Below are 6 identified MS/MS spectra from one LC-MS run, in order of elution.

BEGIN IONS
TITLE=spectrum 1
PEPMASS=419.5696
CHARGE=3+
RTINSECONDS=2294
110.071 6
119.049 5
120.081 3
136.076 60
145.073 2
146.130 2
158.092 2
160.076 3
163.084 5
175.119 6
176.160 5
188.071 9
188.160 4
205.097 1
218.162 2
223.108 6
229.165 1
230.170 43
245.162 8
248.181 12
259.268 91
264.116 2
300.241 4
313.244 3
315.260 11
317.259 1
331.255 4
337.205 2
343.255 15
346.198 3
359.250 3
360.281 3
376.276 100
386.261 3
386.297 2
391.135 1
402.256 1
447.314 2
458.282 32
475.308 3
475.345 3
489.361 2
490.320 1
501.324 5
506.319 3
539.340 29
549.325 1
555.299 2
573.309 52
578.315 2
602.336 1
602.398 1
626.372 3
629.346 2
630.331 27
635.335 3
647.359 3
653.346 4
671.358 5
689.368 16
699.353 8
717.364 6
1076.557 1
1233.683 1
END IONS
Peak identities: 376.276: y1 | 539.340: y2 | 626.372: y3 | 343.255: b1 | 458.282: b2 | 573.309: b3 | 630.331: b4 | 717.364: b5 | 359.250: y1-17 | 555.299: b3-18 | 699.353: b5-18 | 315.260: a1 | 602.336: a4 | 689.368: a5 | 136.076: immonium Y | 230.170: intact tag
Peptide call: [TMT6plex]-LDDGSYK[TMT6plex] via the M+1 peak
Posterior probability: 99%
Intensity explained: 63%; Order not fixed by the main ion series: none

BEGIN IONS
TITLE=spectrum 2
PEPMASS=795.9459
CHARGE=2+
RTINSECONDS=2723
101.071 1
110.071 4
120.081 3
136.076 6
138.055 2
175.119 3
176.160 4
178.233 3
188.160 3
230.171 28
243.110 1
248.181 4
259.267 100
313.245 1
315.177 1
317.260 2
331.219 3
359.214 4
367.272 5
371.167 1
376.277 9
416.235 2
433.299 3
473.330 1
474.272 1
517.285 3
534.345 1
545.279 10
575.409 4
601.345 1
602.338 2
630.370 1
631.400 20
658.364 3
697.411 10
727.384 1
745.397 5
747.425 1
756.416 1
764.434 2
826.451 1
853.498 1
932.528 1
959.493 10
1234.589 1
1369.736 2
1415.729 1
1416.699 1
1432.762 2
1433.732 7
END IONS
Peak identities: 376.277: y1 | 433.299: y2 | 534.345: y3 | 631.400: y4 | 932.528: y7 | 359.214: b1 | 416.235: b2 | 545.279: b3 | 658.364: b4 | 745.397: b5 | 959.493: b7 | 727.384: b5-18 | 826.451: b6-18 | 331.219: a1 | 517.285: a3 | 630.370: a4 | 230.171: intact tag
Peptide call: [TMT6plex]-EGEISVDPTGK[TMT6plex] via the M+1 peak
Posterior probability: 99%
Intensity explained: 37%; Order not fixed by the main ion series: V6-D7

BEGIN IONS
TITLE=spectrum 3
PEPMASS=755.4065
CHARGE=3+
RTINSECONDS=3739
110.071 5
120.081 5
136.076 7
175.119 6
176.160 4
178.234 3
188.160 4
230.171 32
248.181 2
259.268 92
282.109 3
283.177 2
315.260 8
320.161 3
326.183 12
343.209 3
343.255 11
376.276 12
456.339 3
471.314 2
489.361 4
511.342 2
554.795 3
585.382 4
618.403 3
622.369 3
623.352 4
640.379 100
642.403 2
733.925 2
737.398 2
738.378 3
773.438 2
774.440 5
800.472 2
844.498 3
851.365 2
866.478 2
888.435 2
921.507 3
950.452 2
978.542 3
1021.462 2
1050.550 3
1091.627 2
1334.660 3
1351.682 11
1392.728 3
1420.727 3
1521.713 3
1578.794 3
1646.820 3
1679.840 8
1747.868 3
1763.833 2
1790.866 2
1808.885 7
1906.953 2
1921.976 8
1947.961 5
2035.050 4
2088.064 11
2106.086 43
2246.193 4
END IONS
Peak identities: 376.276: y1 | 489.361: y2 | 618.403: y3 | 844.498: y5 | 1578.794: y12 | 1679.840: y13 | 1808.885: y14 | 1921.976: y15 | 343.255: b1 | 456.339: b2 | 585.382: b3 | 800.472: b6 | 1420.727: b11 | 1646.820: b13 | 1790.866: y14-18 | 315.260: a1 | 1392.728: a11 | 230.171: intact tag
Peptide call: [TMT6plex]-LIETGGVQEQNPEELK[TMT6plex] + a sodium ion in place of a proton (+21.982 Da) (site open)
Posterior probability: 90%

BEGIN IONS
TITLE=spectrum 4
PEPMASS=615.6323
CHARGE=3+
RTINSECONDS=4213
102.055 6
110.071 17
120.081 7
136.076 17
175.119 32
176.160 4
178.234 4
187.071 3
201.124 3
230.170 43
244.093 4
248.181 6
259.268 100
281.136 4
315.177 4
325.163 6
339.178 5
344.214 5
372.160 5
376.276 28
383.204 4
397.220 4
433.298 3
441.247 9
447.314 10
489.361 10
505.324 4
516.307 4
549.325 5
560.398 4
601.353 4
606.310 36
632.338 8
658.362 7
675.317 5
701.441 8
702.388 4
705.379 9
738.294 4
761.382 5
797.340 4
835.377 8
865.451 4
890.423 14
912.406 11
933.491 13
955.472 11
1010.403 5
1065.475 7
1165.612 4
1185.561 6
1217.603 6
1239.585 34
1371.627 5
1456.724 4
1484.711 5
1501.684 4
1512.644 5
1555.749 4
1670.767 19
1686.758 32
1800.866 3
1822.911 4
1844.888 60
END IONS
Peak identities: 175.119: y1 | 632.338: y6 | 761.382: y7 | 890.423: y8 | 1239.585: y11 | 1501.684: y13 | 344.214: b1 | 606.310: b3 | 705.379: b4 | 955.472: b6 | 1371.627: b10 | 1484.711: b11 | 1555.749: b12 | 1670.767: b13 | 1010.403: y9-17 | 1456.724: a11 | 1844.888: precursor | 102.055: immonium E | 120.081: immonium F | 230.170: intact tag
Peptide call: [TMT6plex]-NFDVLDEETGLADR + a sodium ion in place of a proton (+21.982 Da) (site open)
Posterior probability: 90%

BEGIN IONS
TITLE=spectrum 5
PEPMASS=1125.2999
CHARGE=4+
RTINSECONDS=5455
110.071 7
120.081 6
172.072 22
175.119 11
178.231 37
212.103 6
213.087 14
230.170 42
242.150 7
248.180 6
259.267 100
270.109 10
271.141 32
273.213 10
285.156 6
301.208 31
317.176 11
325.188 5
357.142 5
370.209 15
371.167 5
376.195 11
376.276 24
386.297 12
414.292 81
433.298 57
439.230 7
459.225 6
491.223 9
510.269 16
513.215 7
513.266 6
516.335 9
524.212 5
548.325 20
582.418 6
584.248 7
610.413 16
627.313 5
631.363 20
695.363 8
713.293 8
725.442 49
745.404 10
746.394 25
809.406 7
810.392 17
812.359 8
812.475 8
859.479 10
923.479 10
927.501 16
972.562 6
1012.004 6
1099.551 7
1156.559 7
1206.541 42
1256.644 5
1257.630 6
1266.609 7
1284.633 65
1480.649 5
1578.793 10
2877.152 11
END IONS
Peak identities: 376.276: y1 | 433.298: y2 | 548.325: y3 | 695.363: y4 | 810.392: y5 | 923.479: y6 | 301.208: b1 | 414.292: b2 | 610.413: b4 | 725.442: b5 | 812.475: b6 | 927.501: b7 | 1099.551: b9 | 1284.633: b11 | 631.363: y4-64 | 746.394: y5-64 | 859.479: y6-64 | 972.562: y7-64 | 510.269: y7-17(2+) | 1266.609: b11-18 | 273.213: a1 | 386.297: a2 | 582.418: a4 | 1256.644: a11 | 172.072: GN internal | 212.103: NP internal | 213.087: PD internal | 242.150: LQ internal | 325.188: INP internal | 370.209: AAIN internal | 513.215: PDWN internal | 584.248: PDWNA internal | 713.293: PDWNAE internal | 230.170: intact tag
Peptide call: [TMT6plex]-AIPVDSN[Deamidated]GDGQPDWNAEVLQTDAAINPGNSGGALLN[Deamidated]M[Oxidation]DGK[TMT6plex]
Posterior probability: 85%
Could also be: something unlisted (15%)
Intensity explained: 62%; Order not fixed by the main ion series: P3-V4, G8-D9, G10-Q11, P12-L34

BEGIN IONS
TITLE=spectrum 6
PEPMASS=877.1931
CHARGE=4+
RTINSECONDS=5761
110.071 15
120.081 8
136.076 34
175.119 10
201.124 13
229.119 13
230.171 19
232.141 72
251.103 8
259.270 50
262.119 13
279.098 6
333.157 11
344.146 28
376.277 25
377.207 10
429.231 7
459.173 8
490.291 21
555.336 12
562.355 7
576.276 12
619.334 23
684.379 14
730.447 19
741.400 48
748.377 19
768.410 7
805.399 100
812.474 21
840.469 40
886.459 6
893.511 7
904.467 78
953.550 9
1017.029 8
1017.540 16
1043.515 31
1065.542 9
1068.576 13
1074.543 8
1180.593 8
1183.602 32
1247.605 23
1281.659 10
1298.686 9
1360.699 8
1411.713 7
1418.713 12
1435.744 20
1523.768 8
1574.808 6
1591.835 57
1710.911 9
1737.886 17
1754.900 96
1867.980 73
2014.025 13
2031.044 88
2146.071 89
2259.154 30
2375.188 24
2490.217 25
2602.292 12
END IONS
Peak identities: 175.119: y1 | 232.141: y2 | 576.276: y5 | 1043.515: y9 | 1298.686: y11 | 1435.744: y12 | 1591.835: y14 | 1754.900: y15 | 1867.980: y16 | 2031.044: y17 | 2146.071: y18 | 2259.154: y19 | 2602.292: y22 | 377.207: b1 | 490.291: b2 | 619.334: b3 | 748.377: b4 | 805.399: b5 | 904.467: b6 | 1247.605: b9 | 1360.699: b10 | 1281.659: y11-17 | 1418.713: y12-17 | 1574.808: y14-17 | 1737.886: y15-17 | 2014.025: y17-17 | 555.336: b3-64 | 684.379: b4-64 | 741.400: b5-64 | 840.469: b6-64 | 886.459: b6-18 | 953.550: b7-64 | 1068.576: b8-64 | 1183.602: b9-64 | 1411.713: b11-64 | 201.124: LD-28 internal | 229.119: LD internal | 251.103: N[Deamidated]Y-28 internal | 279.098: N[Deamidated]Y internal | 344.146: LDD internal | 459.173: DDIN[Deamidated] internal | 110.071: immonium H | 136.076: immonium Y | 230.171: intact tag
Peptide call: [TMT6plex]-M[Oxidation]IEEGVLDDIN[Deamidated]YLYGVHVRPIQETQN[Deamidated]GR
Posterior probability: 85%
Could also be: [TMT6plex]-M[Oxidation]IEEGVLDDINYLYGVHVRPIQETQN[Deamidated]GR via the M+1 peak (10%)
Either deamidation, or the instrument picked a heavier isotope.
Intensity explained: 81%; Order not fixed by the main ion series: L7-D9, G15-V16, V18-R19, P20-E23, T24-N26

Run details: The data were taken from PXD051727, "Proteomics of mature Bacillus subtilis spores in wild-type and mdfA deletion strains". Species of origin: Bacillus subtilis PY79. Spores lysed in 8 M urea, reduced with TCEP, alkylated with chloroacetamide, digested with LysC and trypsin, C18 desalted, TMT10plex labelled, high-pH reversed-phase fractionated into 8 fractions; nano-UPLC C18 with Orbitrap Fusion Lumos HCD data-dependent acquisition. Digestion protease: trypsin.